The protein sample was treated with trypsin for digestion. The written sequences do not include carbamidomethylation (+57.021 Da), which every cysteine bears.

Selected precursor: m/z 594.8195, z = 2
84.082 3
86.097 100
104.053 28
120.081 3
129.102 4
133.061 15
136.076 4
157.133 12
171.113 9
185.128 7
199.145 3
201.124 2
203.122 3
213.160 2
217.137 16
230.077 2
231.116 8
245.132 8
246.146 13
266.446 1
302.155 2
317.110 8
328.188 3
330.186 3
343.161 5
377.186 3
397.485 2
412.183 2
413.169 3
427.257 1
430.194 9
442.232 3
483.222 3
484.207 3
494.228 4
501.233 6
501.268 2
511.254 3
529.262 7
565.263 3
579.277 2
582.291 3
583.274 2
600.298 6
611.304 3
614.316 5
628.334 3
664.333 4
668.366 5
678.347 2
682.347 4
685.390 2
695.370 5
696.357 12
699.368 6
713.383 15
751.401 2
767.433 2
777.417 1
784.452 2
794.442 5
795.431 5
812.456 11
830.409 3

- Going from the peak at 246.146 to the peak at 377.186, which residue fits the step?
  A difference of 131.040 is observed; it matches methionine (M), residue mass 131.040.

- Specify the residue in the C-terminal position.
  It is glycine (G).

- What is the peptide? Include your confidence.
  ALSNDLVVMIGG, 99%

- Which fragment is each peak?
  133.061 = y2+, 246.146 = y3+, 377.186 = y4+, 185.128 = b2+, 501.233 = b5+, 614.316 = b6+, 713.383 = b7+, 812.456 = b8+, 483.222 = b5-H2O+, 484.207 = b5-NH3+, 695.370 = b7-H2O+, 696.357 = b7-NH3+, 794.442 = b8-H2O+, 795.431 = b8-NH3+, 157.133 = a2+, 685.390 = a7+, 171.113 = IG internal, 199.145 = VV internal, 201.124 = LS internal, 203.122 = VM-CO internal, 213.160 = LV internal, 217.137 = MI-CO internal, 230.077 = ND internal, 231.116 = VM internal, 245.132 = MI internal, 302.155 = MIG internal, 317.110 = SND internal, 328.188 = DLV internal, 330.186 = VVM internal, 343.161 = NDL internal, 427.257 = DLVV internal, 430.194 = LSND internal, 442.232 = NDLV internal, 86.097 = imm. L/I, 104.053 = imm. M

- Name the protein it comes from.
  Low-density lipoprotein receptor (Ldl) (A0A3Q0KD55), residues 953 to 964 (shared; other genes: 2).